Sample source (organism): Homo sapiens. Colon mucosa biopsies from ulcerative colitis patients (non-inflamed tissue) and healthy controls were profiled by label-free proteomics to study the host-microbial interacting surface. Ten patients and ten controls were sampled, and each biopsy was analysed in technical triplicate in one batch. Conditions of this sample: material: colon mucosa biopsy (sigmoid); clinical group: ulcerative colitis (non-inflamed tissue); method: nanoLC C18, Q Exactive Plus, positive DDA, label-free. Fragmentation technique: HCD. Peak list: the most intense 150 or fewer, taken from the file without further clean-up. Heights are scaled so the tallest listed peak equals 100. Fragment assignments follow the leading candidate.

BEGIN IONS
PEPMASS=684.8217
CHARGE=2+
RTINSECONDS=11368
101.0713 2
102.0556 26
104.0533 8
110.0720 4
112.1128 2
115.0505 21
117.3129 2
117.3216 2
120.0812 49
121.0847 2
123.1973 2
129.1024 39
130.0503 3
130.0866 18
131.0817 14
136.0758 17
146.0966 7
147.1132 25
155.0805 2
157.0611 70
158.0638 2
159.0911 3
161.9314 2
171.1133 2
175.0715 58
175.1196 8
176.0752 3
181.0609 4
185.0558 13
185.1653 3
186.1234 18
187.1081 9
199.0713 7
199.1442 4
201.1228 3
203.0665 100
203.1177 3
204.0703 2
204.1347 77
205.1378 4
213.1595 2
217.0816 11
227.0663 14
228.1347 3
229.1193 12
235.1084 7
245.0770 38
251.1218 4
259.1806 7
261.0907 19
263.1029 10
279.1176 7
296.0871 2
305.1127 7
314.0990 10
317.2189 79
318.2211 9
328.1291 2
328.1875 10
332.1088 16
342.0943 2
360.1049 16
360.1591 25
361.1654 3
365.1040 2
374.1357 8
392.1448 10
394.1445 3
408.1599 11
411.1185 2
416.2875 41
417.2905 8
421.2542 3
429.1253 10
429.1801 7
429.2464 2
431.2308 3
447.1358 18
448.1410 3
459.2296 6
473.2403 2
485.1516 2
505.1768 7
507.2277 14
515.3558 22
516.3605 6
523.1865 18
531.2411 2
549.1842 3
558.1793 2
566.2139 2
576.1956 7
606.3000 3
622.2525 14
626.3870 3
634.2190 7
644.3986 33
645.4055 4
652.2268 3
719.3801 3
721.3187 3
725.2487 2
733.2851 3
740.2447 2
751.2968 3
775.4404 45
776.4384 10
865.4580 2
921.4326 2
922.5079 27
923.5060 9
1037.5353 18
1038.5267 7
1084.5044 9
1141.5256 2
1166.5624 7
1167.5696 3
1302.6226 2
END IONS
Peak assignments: b2 at 203.0665; y3 at 317.2189; y2 at 204.1347; a2 at 175.0715; Imm-F at 120.0812; y7 at 775.4404; y4 at 416.2875; y1-H2O at 129.1024; int(DE) at 245.0770; y6 at 644.3986; y8 at 922.5079; Imm-E at 102.0556; y1 at 147.1132; int(MEV) at 360.1591; y5 at 515.3558; int(ME) at 261.0907; b4 at 447.1358; y2-H2O at 186.1234; y1-NH3 at 130.0866; int(EDFM) at 523.1865; y9 at 1037.5353; b3 at 332.1088; int(DED) at 360.1049; int(DE-H2O) at 227.0663; int(FMEV) at 507.2277; b2-H2O at 185.0558; int(EV) at 229.1193; int(DE-CO) at 217.0816; int(FME) at 408.1599; int(DF) at 263.1029; b3-H2O at 314.0990; y7 isotope at 776.4384; int(EDF) at 392.1448; b4-H2O at 429.1253; int(EVV) at 328.1875; y2-NH3 at 187.1081; y3 isotope at 318.2211; y8 isotope at 923.5060; int(EDF-H2O) at 374.1357; Imm-M at 104.0533; y4 isotope at 417.2905; int(DF-CO) at 235.1084; b5-H2O at 576.1956; int(FM) at 279.1176; int(MEVV) at 459.2296; y5 isotope at 516.3605; int(FM-CO) at 251.1218; int(VV) at 199.1442; y6 isotope at 645.4055; y2 isotope at 205.1378; y6-H2O at 626.3870; int(VL-CO) at 185.1653; int(EV-CO) at 201.1228; b4 isotope at 448.1410; int(MEV) isotope at 361.1654; int(DFM) at 394.1445; a2 isotope at 176.0752; Imm-F isotope at 121.0847; int(DED-H2O) at 342.0943; b6 at 725.2487; b2 isotope at 204.0703; int(VL) at 213.1595; int(LG) at 171.1133
Peptide: SDEDFMEVVLGK - confident, 99%
Elemental formula: C59H93N13O22S; Calculated monoisotopic mass: 1367.6279 Da; Precursor mass error: +0.7 ppm; Intensity explained: 78%; Bond coverage: 10 of 11; Organism: Homo sapiens; Residues the ladder does not order: S1-D2